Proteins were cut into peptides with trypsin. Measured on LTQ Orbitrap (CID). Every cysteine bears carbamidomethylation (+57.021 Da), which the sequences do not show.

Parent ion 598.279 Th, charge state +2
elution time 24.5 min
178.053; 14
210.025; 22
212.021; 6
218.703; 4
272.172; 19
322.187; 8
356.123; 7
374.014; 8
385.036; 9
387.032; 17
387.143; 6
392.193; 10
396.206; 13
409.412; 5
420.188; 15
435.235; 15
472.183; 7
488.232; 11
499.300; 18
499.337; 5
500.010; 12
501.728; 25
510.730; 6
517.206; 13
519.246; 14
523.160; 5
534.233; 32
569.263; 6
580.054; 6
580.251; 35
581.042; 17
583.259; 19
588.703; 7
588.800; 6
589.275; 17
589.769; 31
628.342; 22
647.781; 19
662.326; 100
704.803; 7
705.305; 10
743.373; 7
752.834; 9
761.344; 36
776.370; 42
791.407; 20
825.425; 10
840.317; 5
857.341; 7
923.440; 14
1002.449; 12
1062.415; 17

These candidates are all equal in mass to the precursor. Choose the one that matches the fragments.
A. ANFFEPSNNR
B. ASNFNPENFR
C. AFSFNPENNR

Select B (ASNFNPENFR).

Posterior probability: 0.99
Peak labels:
ion	m/z
y2	322.187
a4	392.193
b4	420.188
y8-NH3²⁺	510.730
b5-NH3	517.206
y8²⁺	519.246
b5	534.233
p-H2O²⁺	589.275
p-NH3²⁺	589.769
y5	662.326
y6	776.370
b8-NH3	857.341
y7	923.440